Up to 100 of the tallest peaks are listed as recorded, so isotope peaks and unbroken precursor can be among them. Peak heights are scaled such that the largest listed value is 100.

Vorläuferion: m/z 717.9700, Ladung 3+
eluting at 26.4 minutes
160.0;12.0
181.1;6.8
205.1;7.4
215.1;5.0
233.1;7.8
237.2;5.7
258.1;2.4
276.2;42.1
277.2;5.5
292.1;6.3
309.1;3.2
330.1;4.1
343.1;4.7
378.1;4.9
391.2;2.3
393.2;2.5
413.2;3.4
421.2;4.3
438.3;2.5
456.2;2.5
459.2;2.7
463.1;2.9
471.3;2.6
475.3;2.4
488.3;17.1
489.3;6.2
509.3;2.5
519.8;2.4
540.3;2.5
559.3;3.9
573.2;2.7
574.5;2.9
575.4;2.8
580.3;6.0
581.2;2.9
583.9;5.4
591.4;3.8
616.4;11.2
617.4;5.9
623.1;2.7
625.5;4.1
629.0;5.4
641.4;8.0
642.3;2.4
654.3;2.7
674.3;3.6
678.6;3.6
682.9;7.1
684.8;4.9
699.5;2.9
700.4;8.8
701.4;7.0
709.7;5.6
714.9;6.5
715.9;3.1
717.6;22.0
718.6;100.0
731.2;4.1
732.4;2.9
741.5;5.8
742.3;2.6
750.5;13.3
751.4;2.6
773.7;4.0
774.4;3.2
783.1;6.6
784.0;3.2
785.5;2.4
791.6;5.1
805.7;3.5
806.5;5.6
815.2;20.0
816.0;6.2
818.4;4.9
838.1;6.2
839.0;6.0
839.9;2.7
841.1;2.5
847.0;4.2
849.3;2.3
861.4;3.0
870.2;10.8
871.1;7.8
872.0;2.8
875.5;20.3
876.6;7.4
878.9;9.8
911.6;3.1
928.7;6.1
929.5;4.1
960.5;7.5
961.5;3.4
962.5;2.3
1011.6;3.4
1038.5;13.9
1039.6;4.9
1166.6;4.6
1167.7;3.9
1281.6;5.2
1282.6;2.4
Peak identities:
mz,ion
276.2,y2 +TR
391.2,y3 +D
488.3,y4 +P
616.4,y5 +K
818.4,y7 +SD
875.5,y8 +G
438.3,y8++
1038.5,y9 +Y
519.8,y9++
1166.6,y10 +Q
583.9,y10++
1281.6,y11 +D
641.4,y11++
714.9,y12++ +M(ox)
750.5,y13++ +A
815.2,y14++ +E
878.9,y15++ +Q
960.5,y16++ +Y
233.1,b2 +MT
741.5,y13-H2O++
215.1,b2-H2O
378.1,b3-H2O
205.1,a2
870.2,y15-H2O++ or y15-NH3++
489.3,y4 isotope
617.4,y5 isotope
876.6,y8 isotope
1039.6,y9 isotope
1167.7,y10 isotope
1282.6,y11 isotope
Call: MTYQEAM(ox)DQYGSDKPDTR 0.99
Theoretical neutral mass: 2150.8885 Da
Share of listed intensity explained: 40%
Bond coverage: 14 of 17
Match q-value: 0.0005
Order not shown by the fragments: M1-T2, S12-D13, T17-R18

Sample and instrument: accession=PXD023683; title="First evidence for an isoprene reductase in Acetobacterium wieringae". Conditions of this sample: organism: enrichment culture (Acetobacterium wieringae and Comamonas sp.); material: cells; medium: H2/bicarbonate minimal medium; treatment: isoprene; time: 10 days. The proteins underwent trypsin digestion. Run on Orbitrap Fusion Lumos, fragmented with HCD. Fragment m/z values are accurate only to about 0.5.